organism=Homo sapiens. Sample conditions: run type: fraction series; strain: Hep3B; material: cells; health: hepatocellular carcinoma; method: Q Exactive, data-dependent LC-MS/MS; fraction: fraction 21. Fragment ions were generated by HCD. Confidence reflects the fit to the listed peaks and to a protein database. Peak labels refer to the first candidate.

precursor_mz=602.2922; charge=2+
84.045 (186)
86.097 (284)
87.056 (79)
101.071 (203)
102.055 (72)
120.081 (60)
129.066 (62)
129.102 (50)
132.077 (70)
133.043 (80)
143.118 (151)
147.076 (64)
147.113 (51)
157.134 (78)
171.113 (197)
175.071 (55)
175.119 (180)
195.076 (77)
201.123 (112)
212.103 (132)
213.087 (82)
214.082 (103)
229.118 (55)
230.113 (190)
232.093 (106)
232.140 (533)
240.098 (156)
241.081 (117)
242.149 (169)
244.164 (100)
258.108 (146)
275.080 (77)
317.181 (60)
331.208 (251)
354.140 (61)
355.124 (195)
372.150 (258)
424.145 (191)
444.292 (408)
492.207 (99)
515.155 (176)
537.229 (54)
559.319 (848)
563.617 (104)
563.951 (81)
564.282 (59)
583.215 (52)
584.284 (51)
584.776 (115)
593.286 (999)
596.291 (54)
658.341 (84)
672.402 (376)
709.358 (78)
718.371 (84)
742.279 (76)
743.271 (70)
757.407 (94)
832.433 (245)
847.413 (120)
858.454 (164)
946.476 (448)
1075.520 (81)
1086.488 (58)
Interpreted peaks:
175.119 → y1
232.140 → y2
331.208 → y3
444.292 → y4
559.319 → y5
672.402 → y6
832.433 → y7
946.476 → y8
1075.520 → y9
258.108 → b2
372.150 → b3
240.098 → b2-18
241.081 → b2-17
354.140 → b3-18
355.124 → b3-17
515.155 → b4-17
742.279 → b6-18
743.271 → b6-17
101.071 → a1
230.113 → a2
593.286 → precursor-18^2+
201.123 → int(ID-28)
229.118 → int(ID)
275.080 → int(NC(+57.02))
84.045 → Imm-E-18
86.097 → Imm-L/I
87.056 → Imm-N
102.055 → Imm-E
133.043 → Imm-C(cam)
Suggested sequence: QENC(+57.02)IDLVGR (99%)
PTMs: carbamidomethylation on C4; Bonds covered: 9 of 9; Protein's organism: Homo sapiens; Precursor neutral mass: 1202.570 Da